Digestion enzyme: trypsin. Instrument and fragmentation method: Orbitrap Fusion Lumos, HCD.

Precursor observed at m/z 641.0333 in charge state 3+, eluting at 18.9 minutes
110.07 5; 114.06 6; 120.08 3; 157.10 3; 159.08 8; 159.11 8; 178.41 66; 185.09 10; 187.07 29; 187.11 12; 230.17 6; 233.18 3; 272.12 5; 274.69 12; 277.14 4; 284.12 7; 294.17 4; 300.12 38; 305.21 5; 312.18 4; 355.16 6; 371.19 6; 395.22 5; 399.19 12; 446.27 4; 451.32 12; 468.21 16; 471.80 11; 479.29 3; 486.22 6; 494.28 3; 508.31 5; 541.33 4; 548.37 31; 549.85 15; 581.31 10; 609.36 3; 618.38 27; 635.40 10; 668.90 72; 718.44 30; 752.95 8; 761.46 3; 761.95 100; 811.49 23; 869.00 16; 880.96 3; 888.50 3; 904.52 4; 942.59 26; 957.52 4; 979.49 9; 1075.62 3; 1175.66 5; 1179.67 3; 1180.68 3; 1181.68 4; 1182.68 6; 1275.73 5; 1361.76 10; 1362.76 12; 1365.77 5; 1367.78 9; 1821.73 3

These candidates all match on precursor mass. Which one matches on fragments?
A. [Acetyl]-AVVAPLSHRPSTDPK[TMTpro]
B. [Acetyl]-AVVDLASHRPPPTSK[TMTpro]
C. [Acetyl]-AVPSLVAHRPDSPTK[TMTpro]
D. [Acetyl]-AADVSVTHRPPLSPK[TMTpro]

Answer: D ([Acetyl]-AADVSVTHRPPLSPK[TMTpro]).

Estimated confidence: firm, 99%
Fragment annotation:
mz,ion
761.95,y11²⁺
668.90,y9²⁺
300.12,b3
548.37,y2
718.44,y10²⁺
187.07,internal-AD
618.38,y8²⁺
942.59,y6
811.49,y12²⁺
468.21,b5-H2O
869.00,y13²⁺
549.85,y7²⁺
187.11,internal-VS
399.19,b4
274.69,y2²⁺
451.32,y1
471.80,y6²⁺
185.09,b2
635.40,y3
979.49,b9
752.95,y11-H2O²⁺
159.08,internal-AD-CO
159.11,internal-VS-CO
486.22,b5
371.19,a4
114.06,b1
110.07,imm. H
305.21,tag ion
272.12,a3
395.22,internal-THR
294.17,internal-HR
541.33,y12³⁺
904.52,y14²⁺
494.28,internal-VTHR
157.10,a2